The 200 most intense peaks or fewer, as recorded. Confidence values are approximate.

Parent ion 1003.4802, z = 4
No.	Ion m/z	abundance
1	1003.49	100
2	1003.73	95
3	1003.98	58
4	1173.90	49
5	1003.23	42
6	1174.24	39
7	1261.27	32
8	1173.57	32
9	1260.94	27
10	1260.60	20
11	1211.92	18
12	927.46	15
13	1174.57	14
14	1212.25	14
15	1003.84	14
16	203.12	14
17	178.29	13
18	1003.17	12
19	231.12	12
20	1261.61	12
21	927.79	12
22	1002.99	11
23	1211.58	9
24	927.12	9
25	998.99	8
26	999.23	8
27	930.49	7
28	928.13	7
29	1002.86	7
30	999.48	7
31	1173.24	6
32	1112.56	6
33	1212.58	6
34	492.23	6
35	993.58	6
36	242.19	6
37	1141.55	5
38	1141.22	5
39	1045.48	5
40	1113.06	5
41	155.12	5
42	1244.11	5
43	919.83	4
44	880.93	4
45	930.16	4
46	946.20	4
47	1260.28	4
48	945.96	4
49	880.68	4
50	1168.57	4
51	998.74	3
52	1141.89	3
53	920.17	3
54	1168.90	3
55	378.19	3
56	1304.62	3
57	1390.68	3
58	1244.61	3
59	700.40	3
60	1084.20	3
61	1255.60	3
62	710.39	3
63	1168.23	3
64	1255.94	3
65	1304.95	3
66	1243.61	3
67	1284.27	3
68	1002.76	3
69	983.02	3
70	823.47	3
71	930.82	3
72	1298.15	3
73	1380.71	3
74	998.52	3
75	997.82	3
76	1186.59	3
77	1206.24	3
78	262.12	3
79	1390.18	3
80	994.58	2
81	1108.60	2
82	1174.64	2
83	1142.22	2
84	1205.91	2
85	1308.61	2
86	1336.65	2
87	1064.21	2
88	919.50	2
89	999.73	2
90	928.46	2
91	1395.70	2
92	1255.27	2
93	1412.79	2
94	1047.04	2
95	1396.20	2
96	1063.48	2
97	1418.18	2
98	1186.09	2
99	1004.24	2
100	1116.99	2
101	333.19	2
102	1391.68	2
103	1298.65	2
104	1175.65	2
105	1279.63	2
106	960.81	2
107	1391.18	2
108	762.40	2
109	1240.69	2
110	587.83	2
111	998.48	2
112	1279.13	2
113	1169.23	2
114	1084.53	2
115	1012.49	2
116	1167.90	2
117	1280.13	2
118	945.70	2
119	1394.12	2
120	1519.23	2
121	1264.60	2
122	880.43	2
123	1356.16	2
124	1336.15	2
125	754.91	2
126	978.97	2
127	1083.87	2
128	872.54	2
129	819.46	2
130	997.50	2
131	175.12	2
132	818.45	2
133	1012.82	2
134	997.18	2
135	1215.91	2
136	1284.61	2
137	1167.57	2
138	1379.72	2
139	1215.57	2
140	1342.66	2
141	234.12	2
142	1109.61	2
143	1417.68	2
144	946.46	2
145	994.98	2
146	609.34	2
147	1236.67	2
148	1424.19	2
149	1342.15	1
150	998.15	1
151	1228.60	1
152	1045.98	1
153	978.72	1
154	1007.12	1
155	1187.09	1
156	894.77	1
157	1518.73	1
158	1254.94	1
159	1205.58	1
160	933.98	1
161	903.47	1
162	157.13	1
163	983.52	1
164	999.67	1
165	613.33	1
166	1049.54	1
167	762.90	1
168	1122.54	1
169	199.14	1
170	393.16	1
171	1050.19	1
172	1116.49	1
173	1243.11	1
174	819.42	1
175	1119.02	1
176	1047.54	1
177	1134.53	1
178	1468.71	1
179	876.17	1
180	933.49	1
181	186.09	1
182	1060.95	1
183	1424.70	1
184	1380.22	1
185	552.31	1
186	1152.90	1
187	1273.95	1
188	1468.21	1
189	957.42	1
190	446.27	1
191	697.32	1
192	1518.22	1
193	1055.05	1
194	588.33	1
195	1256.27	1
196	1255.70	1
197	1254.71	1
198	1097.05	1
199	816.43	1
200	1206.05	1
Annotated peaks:
m/z 175.12: y1 +R
m/z 333.19: y3 +GT
m/z 446.27: y4 +I
m/z 609.34: y5 +Y
m/z 710.39: y6 +T
m/z 823.47: y7 +L
m/z 993.58: y9 +GL
m/z 1236.67: y11 +EN
m/z 1356.16: y23(2+)
m/z 1468.21: y25(2+) +SH
m/z 1122.54: y29(3+)
m/z 945.96: y33(4+)
m/z 1304.62: y34(3+) +M
m/z 978.72: y34(4+)
m/z 231.12: b2 +VM
m/z 378.19: b3 +F
m/z 492.23: b4 +N
m/z 1063.48: b28(3+)
m/z 203.12: a2
m/z 998.99: parent-18(4+)
m/z 1003.49: parent(4+)
m/z 393.16: internal-MFN
m/z 946.20: y33(4+)+i
m/z 946.46: y33(4+)+2i
m/z 978.97: y34(4+)+i
m/z 994.58: y9+i
m/z 999.23: parent-18(4+)+i
m/z 999.48: parent-18(4+)+2i
m/z 999.73: parent-18(4+)+3i
m/z 1003.73: parent(4+)+i
m/z 1003.98: parent(4+)+2i
m/z 1004.24: parent(4+)+3i
m/z 1304.95: y34(3+)+i
m/z 1468.71: y25(2+)+i
Interpretation: VMFNPGDTITSHDGWQM(ox)QVEEVKEENGLLTYIGTR
ID confidence: fairly confident
Close rivals: none close
Mods: oxidation on M17; Formula: C174H268N46O59S2; Calculated mass: 4009.8826 Da; Error: +2.3 ppm; Share of listed intensity explained: 33%; Cleavages seen: 15 of 34; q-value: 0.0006; Protein: RNA polymerase-associated protein RapA (rapA, P60241); Location: 53-87; Measured neutral mass: 4009.892 Da; Order not fixed by the main ion series: P5-G6, D7-T10, S11-H12, D13-E24, E25-N26, G27-L28, G33-T34

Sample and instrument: Species sampled: Escherichia coli. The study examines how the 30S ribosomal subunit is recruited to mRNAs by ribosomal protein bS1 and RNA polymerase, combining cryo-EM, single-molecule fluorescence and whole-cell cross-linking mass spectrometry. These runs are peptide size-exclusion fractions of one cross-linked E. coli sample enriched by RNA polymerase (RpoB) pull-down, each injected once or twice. Conditions of this sample: fraction: peptide SEC fraction 6. The proteins were cleaved with trypsin. The instrument was Orbitrap Fusion Lumos, and the fragmentation method was HCD.